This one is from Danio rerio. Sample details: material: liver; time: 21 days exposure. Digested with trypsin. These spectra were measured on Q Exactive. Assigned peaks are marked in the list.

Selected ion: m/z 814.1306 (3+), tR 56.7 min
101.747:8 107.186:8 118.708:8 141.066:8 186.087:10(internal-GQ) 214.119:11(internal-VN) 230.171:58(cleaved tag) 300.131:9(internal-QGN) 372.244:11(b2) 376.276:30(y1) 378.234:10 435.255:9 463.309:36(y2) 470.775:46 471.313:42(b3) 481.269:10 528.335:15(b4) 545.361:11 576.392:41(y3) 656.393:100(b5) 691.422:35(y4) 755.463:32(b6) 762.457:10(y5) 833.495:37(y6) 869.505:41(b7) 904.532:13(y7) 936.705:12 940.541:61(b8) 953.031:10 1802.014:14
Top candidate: (tmt)-AAVGQVNAIAQGNLAAADLSK(tmt), firm, 99%
Modifications: a TMT 6/10/11-plex tag on the N-terminus and a TMT 6/10/11-plex tag on K21
Mass error: -6.2 ppm
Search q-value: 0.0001
Species: Danio rerio
Measured neutral mass: 2439.370 Da
Residues whose order the peaks leave open: A1-A2, I9-L14